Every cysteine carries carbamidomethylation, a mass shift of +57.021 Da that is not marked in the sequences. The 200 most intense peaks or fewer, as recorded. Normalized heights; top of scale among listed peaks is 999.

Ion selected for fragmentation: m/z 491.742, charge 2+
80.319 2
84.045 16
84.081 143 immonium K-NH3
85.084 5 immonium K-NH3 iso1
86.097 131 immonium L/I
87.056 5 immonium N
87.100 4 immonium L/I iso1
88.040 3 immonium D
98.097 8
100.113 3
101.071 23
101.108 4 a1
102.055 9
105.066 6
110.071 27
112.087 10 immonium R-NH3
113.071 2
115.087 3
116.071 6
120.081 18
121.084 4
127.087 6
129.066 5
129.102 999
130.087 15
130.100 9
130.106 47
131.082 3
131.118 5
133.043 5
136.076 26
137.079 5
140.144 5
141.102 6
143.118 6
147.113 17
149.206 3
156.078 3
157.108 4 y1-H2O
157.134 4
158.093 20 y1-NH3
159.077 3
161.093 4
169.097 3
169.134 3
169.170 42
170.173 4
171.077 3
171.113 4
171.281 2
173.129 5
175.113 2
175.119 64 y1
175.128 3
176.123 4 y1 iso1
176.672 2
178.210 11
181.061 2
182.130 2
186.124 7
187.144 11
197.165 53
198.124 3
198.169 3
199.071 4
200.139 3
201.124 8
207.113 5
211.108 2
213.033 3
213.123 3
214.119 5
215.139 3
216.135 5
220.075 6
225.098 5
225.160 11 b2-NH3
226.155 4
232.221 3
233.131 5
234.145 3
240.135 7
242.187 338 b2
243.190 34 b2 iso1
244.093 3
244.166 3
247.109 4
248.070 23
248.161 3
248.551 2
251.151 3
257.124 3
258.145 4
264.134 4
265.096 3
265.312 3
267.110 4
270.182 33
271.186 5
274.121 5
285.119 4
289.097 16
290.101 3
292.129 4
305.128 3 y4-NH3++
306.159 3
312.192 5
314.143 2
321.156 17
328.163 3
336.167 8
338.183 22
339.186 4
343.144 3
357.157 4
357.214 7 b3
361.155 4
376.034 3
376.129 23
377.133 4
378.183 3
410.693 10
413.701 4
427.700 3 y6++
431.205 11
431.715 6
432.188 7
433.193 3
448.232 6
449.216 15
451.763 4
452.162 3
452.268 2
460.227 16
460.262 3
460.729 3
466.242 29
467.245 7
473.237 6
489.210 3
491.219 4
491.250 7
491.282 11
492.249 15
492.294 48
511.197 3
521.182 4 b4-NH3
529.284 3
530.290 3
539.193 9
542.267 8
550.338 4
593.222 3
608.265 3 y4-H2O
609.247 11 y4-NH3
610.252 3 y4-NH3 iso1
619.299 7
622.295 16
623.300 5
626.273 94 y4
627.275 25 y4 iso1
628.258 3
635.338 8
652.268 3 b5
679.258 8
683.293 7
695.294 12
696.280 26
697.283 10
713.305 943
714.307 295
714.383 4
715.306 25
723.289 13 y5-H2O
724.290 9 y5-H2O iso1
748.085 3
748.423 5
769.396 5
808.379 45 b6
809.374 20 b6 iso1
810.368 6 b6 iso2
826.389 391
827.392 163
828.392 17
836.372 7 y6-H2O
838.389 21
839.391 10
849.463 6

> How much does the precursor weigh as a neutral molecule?
Neutral mass = 2 × (m/z − 1.00728) = 981.469 Da.

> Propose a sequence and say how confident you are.
KLDT(+79.97)NRR
How sure: firm, 99%
Alternatives: none close

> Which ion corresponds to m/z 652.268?
The peak at m/z 652.268 is b5: the first 5 residues (KLDTN), charge 1+.

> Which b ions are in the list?
b2, b3, b5 and b6.

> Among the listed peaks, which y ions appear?
y1, y4 and y6.